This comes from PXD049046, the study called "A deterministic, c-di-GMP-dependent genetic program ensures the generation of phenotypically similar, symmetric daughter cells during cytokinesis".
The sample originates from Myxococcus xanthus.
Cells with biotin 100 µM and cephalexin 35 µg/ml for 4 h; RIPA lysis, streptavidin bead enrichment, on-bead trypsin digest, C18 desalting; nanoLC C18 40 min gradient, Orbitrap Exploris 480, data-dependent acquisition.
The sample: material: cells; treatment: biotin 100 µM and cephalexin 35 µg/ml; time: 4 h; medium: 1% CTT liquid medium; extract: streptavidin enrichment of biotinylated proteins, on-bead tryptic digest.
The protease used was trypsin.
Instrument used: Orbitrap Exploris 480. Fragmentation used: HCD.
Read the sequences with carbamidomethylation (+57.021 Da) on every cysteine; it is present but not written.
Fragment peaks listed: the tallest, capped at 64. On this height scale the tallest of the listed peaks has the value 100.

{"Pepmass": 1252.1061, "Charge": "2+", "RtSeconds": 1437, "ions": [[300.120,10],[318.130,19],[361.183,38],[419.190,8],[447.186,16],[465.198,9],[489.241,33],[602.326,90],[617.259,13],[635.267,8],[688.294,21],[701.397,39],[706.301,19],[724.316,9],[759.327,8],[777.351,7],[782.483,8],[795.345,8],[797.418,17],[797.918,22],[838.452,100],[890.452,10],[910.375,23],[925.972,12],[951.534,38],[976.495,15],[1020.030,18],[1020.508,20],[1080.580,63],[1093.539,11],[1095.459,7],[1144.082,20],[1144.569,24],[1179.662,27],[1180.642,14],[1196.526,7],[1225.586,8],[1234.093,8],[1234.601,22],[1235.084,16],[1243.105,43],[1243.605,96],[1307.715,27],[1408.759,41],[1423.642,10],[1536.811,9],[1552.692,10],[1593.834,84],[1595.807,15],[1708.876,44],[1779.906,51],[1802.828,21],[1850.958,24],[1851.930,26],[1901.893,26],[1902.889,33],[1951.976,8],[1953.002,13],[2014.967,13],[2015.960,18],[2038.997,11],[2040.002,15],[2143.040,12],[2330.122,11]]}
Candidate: SETFSTAADGQTQVEIHVLQGER - 0.99
Mods: none | Formula: C105H167N31O40 | Bonds covered: 19 of 22 | Protein match: Chaperone protein DnaK (dnaK, A0AAE6KSK2)
Ions assigned: 838.45 = y7, 1243.61 = prec-NH3(2+), 602.33 = y5, 1593.83 = y14, 1080.58 = y9, 1779.91 = y16, 1708.88 = y15, 1243.11 = prec-H2O(2+), 1408.76 = y12, 701.40 = y6, 951.53 = y8, 361.18 = y3, 489.24 = y4, 1902.89 = b18 isotope, 1307.72 = y11, 1179.66 = y10, 1901.89 = b18, 1850.96 = y17, 910.38 = b9, 797.92 = y14(2+) isotope, 1802.83 = b17, 1144.08 = y21(2+), 706.30 = b7-H2O, 318.13 = b3, 1020.03 = y19(2+), 2015.96 = b19 isotope, 797.42 = y14(2+), 447.19 = b4-H2O, 2040.00 = y19 isotope, 976.50 = y18(2+), 2014.97 = b19, 2143.04 = b20, 925.97 = y17(2+), 2039.00 = y19, 1093.54 = y20(2+), 300.12 = b3-H2O, 890.45 = y16(2+), 1423.64 = b14, 1552.69 = b15, 1536.81 = y13, 724.32 = b7, 465.20 = b4, 1951.98 = y18, 635.27 = b6-H2O, 795.35 = b8, 1095.46 = b11, 1196.53 = b12, 777.35 = b8-H2O